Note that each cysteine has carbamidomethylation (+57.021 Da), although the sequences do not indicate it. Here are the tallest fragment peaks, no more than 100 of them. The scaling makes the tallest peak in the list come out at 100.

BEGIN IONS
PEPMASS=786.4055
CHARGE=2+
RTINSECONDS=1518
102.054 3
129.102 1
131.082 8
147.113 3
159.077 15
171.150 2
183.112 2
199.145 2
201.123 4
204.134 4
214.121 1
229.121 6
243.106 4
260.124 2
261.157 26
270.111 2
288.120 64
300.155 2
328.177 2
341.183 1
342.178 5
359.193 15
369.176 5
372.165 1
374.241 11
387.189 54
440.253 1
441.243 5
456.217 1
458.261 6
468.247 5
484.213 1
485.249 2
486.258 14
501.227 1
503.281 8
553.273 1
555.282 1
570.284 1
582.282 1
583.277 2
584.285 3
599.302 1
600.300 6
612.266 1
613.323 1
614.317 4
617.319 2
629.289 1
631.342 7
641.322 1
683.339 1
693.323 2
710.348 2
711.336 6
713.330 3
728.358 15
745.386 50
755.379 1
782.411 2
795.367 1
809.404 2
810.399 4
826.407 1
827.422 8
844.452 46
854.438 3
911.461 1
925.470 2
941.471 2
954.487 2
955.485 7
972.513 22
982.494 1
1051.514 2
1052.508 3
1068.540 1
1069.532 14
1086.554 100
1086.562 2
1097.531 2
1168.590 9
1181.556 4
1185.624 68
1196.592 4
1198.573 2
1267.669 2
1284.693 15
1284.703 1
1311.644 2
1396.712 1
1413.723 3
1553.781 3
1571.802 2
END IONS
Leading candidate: SAEVVNQVNQELGGK
ID confidence: near certain
Calculated mass: 1570.7951 Da
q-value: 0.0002
Source protein: Lactoylglutathione lyase (E5676_scaffold255G006420, A0A5D3CNL5)
Residues: 237-251
Labelled peaks: 1086.554 [y10], 1185.624 [y11], 288.120 [b3], 387.189 [b4], 745.386 [y7], 844.452 [y8], 261.157 [y3], 972.513 [y9], 1284.693 [y12], 159.077 [b2], 728.358 [b7], 359.193 [a4], 1069.532 [b10], 486.258 [b5], 374.241 [y4], 1168.590 [y11-NH3], 827.422 [b8], 131.082 [a2], 503.281 [y5], 631.342 [y6], 955.485 [y9-NH3], 600.300 [b6], 229.121 [int(EV)], 711.336 [b7-NH3], 458.261 [a5], 441.243 [int(VVNQ)], 369.176 [b4-H2O], 342.178 [int(VNQ)], 468.247 [b5-H2O], 204.134 [y2], 614.317 [y6-NH3], 201.123 [int(EV-CO)], 810.399 [b8-NH3], 1181.556 [b11-NH3], 1052.508 [b10-NH3], 147.113 [y1], 102.054 [immonium E], 1051.514 [b10-H2O], 1267.669 [y12-NH3], 300.155 [int(AEV)], 583.277 [b6-NH3], 1198.573 [b11], 1571.802 [prec], 941.471 [b9], 171.150 [int(VV-CO)], 710.348 [b7-H2O], 260.124 [a3], 270.111 [b3-H2O], 199.145 [int(VV)], 1396.712 [y13-NH3], 214.121 [int(VN)], 129.102 [y1-H2O], 1068.540 [y10-H2O]

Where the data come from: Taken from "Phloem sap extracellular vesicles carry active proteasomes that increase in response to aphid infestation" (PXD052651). Derived from Cucumis melo var. momordica. Conditions of this sample: material: phloem sap extracellular vesicles. Enzymatic digestion was performed using trypsin. The instrument in this experiment was TripleTOF 5600.